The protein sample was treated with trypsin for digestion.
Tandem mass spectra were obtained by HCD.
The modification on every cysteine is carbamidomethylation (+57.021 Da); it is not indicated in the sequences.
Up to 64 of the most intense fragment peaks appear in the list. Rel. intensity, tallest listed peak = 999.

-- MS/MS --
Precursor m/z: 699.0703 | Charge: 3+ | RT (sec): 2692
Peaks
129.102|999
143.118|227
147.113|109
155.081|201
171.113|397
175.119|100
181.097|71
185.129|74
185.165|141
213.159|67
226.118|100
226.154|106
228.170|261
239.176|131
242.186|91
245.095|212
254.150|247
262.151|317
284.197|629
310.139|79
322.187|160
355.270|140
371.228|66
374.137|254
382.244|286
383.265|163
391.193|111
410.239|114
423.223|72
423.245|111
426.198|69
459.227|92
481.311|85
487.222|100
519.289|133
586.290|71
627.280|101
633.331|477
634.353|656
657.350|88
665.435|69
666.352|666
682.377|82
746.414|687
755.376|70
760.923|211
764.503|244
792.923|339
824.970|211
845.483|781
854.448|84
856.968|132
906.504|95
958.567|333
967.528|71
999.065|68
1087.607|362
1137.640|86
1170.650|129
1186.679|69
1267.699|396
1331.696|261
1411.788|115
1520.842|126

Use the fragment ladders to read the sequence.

The precursor at m/z 699.0703, charge 3+, has a neutral mass of 2094.189 Da.

Here is the y series, read from the C-terminus and starting from water plus a proton (19.018):
y1 175.119: +156.101 = R
y2 262.151: +87.032 = S
y3 391.193: +129.042 = E
y4 519.289: +128.096 = K
y5 633.331: +114.042 = N
y6 746.414: +113.083 = L/I
y7 845.483: +99.069 = V
y8 958.567: +113.084 = L/I
y9 1087.607: +129.040 = E
y11 1331.696: +244.089 = a mass that would fit D + E, or M(+15.99) + P
MH+ exceeds the last y ion by 763.50, corresponding to a gap that this step does not resolve

The b series is read from the N-terminus and starts from a proton (1.007):
b2 171.113: +170.106 = a mass that would fit A + V, or G + L/I
b3 284.197: +113.084 = L/I
b4 383.265: +99.068 = V
b ion 665.435: +282.170 = a gap that this step does not resolve
b ion 764.503: +99.068 = V
b ion 1137.640: +373.137 = a gap that this step does not resolve

That gives <gap 170.106>LV<gap 282.170>V<gap 244.089>ELVLNKESR; these steps do not settle the rest. L is written for L/I.

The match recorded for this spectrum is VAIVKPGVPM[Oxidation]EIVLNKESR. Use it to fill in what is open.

- VA: calculated 170.106, observed 170.106
- KPG: calculated 282.169, observed 282.170
- PM[Oxidation]: calculated 244.088, observed 244.089
Its calculated mass is 2094.187 Da, and the precursor gives 2094.189.

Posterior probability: 99%
Fragment ions: 845.48: y7; 746.41: y6; 666.35: y11++; 634.35: y11-CH4SO++; 284.20: b3; 633.33: y5; 171.11: b2; 1267.70: y11-CH4SO; 1087.61: y9; 792.92: y14++; 958.57: y8; 262.15: y2; 382.24: int(VKPG); 1331.70: y11; 228.17: int(VK); 374.14: int(PM[Oxidation]E); 254.15: int(PGV); 764.50: b8; 143.12: a2; 245.10: int(PM[Oxidation]); 824.97: y15-CH4SO++; 760.92: y14-CH4SO++; 155.08: int(PG); 383.27: b4; 185.17: int(IV-CO); 355.27: a4; 519.29: y4; 856.97: y15++; 1170.65: y10-CH4SO; 1520.84: y14-CH4SO; 391.19: y3; 423.25: y7++; 226.15: int(KP); 627.28: int(PGVPM[Oxidation]E); 175.12: y1; 487.22: int(PM[Oxidation]EI); 906.50: y16++; 657.35: y11-H2O++; 1137.64: b11; 185.13: int(AI); 586.29: int(PM[Oxidation]EIV); 665.44: b7; 213.16: int(IV)